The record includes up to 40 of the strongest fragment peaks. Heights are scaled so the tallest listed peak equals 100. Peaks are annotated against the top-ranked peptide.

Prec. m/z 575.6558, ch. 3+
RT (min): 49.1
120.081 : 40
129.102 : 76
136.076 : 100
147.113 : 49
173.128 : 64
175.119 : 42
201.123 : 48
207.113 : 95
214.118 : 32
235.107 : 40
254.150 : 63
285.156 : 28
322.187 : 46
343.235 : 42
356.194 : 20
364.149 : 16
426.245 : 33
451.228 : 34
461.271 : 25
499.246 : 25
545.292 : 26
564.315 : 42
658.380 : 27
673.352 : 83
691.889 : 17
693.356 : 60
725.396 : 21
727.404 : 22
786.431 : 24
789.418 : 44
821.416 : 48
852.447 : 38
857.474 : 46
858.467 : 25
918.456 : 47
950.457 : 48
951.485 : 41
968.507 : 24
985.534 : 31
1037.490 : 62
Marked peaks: 147.11 is y1 +K, 461.27 is y4 +KGE, 673.35 is y6 +PD, 786.43 is y7 +L, 857.47 is y8 +A, 985.53 is y9 +Q, 691.89 is y13(2+), 727.40 is y14(2+) +A, 129.10 is y1-H2O, 968.51 is y9-NH3, 254.15 is b3-H2O, 285.16 is int. AVN, 356.19 is int. NIQ
Likeliest peptide: GTLAAVNIQALPDKGEK 0.99
Mods: none; Chemical formula: C75H129N21O25; Monoisotopic mass: 1723.9468 Da; Precursor error: -0.7 ppm; Matched intensity: 30%; Cleavages seen: 8 of 16; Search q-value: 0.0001; Protein match: Transcription termination factor 2 (Ttf2, Q5NC05); Position in protein: 402-418; Species: Mus musculus
Likely interfering peptide: LSEQELEFR, 2+, precursor 575.79. Ions: 175.12 is y1, 201.12 is b2, 322.19 is y2, 451.23 is y3, 564.32 is y4, 693.36 is y5, 821.42 is y6, 950.46 is y7, 1037.49 is y8

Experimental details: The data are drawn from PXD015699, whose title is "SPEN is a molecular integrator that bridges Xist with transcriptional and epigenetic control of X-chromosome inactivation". The sample originates from Mus musculus. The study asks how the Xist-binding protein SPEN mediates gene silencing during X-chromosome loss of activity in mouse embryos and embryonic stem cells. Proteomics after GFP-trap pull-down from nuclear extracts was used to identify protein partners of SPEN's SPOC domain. The sample was digested using trypsin. The fragmentation method was HCD, and the measurements were made on Q Exactive HF-X.